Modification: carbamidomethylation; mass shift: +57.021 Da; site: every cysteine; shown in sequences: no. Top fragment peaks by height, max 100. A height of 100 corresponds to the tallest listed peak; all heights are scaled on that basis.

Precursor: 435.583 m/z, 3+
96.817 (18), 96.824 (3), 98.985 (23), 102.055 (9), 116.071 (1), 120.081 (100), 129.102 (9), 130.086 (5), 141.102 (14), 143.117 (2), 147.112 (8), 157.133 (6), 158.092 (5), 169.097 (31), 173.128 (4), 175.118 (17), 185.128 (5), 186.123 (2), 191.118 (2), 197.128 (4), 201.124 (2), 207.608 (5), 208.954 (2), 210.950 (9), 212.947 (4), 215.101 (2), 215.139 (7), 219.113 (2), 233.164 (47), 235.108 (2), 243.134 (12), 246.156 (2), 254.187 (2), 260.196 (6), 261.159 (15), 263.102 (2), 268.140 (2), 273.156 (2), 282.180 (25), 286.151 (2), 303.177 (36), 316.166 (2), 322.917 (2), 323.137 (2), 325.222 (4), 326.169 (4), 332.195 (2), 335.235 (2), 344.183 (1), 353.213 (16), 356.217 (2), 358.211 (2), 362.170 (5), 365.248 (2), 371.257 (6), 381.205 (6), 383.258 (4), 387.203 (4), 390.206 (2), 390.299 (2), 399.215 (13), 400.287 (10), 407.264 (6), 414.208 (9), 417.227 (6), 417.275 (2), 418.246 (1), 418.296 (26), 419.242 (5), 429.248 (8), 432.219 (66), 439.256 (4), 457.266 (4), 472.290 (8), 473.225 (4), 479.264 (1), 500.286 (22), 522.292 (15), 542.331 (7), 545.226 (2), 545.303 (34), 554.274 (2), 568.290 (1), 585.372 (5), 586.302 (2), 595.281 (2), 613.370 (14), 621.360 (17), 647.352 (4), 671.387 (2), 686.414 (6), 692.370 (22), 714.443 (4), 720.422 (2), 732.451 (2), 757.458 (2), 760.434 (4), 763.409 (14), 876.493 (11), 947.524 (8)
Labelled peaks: 102.055 imm(E) | 120.081 imm(F) | 141.102 int PA-CO | 157.133 int AL-CO | 158.092 y1-NH3 | 169.097 int PA | 175.118 y1 | 185.128 int AL | 191.118 int AF-CO | 207.608 y4-H2O++ | 215.139 int IE-CO | 219.113 int AF | 233.164 a2 | 243.134 int IE | 246.156 y2 | 261.159 b2 | 273.156 y5++ | 282.180 int LPA | 286.151 y3-NH3 | 303.177 y3 | 332.195 int LAF | 358.211 b3 | 414.208 y4-H2O | 429.248 b4 | 432.219 y4 | 500.286 int PALAF | 542.331 b5 | 545.303 y5 | 585.372 a6 | 613.370 b6 | 692.370 y6 | 760.434 b7 | 763.409 y7 | 876.493 y8 | 947.524 y9
Peptide call: FLPALAFIEGAR (firm)
Chemical formula: C63H97N15O15; Monoisotopic mass: 1303.7289 Da; Explained intensity: 63%; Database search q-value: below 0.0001; Measured neutral mass: 1303.727 Da

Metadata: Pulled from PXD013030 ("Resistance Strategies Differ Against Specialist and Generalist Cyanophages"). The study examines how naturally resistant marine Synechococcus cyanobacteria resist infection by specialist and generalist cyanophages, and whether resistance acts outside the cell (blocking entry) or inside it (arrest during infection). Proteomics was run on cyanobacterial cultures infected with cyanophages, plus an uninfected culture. Sample conditions: organism: Synechococcus; treatment: uninfected. The protein sample was treated with trypsin for digestion. Acquisition details: instrument Q Exactive, fragmentation HCD.